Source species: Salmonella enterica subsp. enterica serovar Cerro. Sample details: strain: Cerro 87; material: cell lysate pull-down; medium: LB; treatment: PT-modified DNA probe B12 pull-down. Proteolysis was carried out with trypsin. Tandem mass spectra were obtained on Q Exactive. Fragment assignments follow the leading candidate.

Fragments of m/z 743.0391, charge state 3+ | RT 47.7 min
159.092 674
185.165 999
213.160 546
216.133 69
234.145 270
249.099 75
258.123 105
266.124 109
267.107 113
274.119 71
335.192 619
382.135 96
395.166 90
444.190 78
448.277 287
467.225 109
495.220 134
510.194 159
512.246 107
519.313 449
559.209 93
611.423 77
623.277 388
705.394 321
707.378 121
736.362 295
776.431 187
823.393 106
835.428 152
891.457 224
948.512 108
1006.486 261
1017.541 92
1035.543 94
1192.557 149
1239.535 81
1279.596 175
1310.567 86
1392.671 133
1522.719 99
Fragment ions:
mz,ion
234.145,y2 +SK
335.192,y3 +T
448.277,y4 +I
519.313,y5 +A
705.394,y6 +W
776.431,y7 +A
891.457,y8 +D
1006.486,y9 +D
1192.557,y10 +W
1279.596,y11 +S
1392.671,y12 +L
213.160,b2 +VL
707.378,b6
835.428,b7 +Q
948.512,b8 +L
1035.543,b9 +S
1522.719,b13
216.133,y2-H2O
159.092,y3-H2O++
1017.541,b9-H2O
185.165,a2
249.099,EH-H2O internal
258.123,AW internal
266.124,HQ internal
267.107,EH internal
274.119,SW internal
382.135,DEH internal
395.166,EHQ internal
444.190,DAWA internal
495.220,IDEH internal
510.194,DEHQ internal
Peptide: VLIDEHQLSWDDAWAITSK (prob. 99%)
Theoretical neutral mass: 2226.0957 Da; Precursor neutral mass: 2226.095 Da; Order taken from the database: V1-L2, I3-H6, S18-K19